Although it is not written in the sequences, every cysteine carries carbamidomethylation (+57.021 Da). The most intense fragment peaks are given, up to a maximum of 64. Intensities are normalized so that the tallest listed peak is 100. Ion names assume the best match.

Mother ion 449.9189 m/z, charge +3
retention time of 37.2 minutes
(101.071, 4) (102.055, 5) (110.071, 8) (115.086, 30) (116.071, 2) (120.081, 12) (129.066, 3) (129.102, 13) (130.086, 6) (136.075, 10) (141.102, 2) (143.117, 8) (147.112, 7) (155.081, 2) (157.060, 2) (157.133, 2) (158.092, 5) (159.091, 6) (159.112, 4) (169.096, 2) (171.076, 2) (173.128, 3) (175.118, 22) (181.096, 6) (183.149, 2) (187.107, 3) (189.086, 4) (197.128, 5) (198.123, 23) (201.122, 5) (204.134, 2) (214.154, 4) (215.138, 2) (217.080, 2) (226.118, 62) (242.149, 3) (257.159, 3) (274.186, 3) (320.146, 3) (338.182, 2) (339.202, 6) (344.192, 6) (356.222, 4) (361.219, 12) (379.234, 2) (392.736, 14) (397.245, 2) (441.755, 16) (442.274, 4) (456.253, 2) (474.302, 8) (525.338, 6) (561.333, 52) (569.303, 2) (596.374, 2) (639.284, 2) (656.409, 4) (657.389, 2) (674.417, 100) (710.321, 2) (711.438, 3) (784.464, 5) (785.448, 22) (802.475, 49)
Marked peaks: 147.112 y1 +K; 525.338 y5; 596.374 y6 +A; 569.303 y11++; 129.102 y1-H2O; 130.086 y1-NH3; 183.149 a2; 102.055 E immonium; 110.071 H immonium; 120.081 F immonium
Likeliest peptide: LPGFAEHAPPALK
Confidence: 0.90
Alternative assignments: -
PTMs: none
Formula: C64H98N16O16
Precursor mass error: +0.1 ppm
Backbone bonds with an ion: 4 of 12
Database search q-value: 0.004
Order not shown by the fragments: L1-P2, G3-H7, P9-L12

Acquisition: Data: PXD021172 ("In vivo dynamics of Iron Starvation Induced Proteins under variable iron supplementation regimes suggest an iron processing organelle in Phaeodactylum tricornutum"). Sampled organism(s): Phaeodactylum tricornutum. The sample: material: cells. The digesting enzyme was trypsin. Acquired on Q Exactive Plus.